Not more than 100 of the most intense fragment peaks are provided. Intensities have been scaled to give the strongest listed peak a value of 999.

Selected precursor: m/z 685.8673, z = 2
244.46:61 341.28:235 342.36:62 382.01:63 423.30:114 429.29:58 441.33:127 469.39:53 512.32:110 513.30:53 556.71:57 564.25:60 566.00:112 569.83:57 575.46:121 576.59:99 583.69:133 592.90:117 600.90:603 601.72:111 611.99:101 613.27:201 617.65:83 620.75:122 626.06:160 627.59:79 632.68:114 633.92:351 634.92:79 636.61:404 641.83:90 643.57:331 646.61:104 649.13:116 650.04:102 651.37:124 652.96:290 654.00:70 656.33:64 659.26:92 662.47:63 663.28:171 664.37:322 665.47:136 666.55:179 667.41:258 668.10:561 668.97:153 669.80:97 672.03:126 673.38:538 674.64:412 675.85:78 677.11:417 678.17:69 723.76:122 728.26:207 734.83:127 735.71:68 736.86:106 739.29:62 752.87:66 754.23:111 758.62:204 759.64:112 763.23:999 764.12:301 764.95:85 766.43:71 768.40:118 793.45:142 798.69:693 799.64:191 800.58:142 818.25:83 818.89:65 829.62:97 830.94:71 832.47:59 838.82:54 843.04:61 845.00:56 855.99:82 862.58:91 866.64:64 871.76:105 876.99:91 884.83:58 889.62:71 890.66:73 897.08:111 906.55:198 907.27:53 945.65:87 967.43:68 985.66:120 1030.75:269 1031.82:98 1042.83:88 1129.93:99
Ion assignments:
ion	m/z
y12²⁺	600.90
precursor-H2O²⁺	677.11
y13²⁺	636.61
y6	643.57
b11	1030.75
y3	341.28
y7	758.62
b7 or b13²⁺	613.27
y9	985.66
y7 iso1	759.64
y8	871.76
b11 iso1	1031.82
y10	1042.83
y2	244.46
y4	469.39
Putative peptide: VAASGNLDSSKPPK 0.99
Modifications: none | Explained intensity: 21% | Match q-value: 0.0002 | Taxon: Selaginella moellendorffii | Measured neutral mass: 1369.720 Da | Stretches of unproven order: A3-S4, P13-K14

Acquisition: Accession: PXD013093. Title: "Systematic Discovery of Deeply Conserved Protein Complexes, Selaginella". The specimen is from Selaginella moellendorffii. Conditions of this sample: run type: fraction series; material: green tissue; extract: native protein extract, size exclusion chromatography; fraction: SEC fraction 04. Proteins were proteolysed with trypsin. MS/MS acquired on Orbitrap Fusion Lumos. MS2 resolution: low (0.5 m/z tolerance).